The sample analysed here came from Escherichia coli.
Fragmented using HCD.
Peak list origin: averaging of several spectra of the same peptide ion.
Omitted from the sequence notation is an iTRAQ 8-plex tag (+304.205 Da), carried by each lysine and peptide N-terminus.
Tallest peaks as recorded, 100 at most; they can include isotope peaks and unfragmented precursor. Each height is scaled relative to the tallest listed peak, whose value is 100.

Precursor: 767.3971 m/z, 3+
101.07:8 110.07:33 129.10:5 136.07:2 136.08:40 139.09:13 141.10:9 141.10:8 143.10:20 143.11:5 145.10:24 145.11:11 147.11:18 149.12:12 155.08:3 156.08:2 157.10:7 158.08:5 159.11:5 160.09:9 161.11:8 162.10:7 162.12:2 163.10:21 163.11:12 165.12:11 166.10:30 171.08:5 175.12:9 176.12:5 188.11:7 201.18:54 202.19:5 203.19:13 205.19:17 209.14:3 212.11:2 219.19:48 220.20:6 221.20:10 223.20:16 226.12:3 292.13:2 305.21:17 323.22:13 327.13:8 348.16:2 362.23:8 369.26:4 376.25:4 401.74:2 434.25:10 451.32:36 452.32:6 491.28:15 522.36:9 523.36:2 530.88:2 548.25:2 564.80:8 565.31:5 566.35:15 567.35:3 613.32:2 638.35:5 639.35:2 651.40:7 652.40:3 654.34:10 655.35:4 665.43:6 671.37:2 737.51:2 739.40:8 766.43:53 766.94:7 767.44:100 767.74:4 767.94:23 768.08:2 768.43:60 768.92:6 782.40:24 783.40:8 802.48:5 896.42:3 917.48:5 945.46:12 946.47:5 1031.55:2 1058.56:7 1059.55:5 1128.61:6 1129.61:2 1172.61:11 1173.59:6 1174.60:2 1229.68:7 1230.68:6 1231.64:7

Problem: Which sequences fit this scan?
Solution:
1. GEYQYLNPNDHVN(+0.98)K (near certain)

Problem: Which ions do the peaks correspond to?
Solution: 136.08 imm Y, 451.32 y1, 110.07 imm H, 782.40 b4, 305.21 whole tag, 491.28 b2, 566.35 y2, 945.46 b5, 1172.61 b7, 654.34 b3, 362.23 b1, 783.40 b4 isotope, 327.13 int PND, 564.80 y7++, 101.07 imm Q, 1058.56 b6, 1128.61 y7, 452.32 y1 isotope, 665.43 y3, 946.47 b5 isotope, 917.48 y5, 802.48 y4, 565.31 y7++ isotope, 1059.55 b6 isotope, 655.35 b3 isotope, 567.35 y2 isotope, 401.74 y4++, 1129.61 y7 isotope, 1031.55 y6, 613.32 y8-NH3++

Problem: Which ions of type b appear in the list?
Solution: b1, b2, b3, b4, b5, b6 and b7.

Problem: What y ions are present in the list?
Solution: y1, y2, y3, y4, y5, y6 and y7.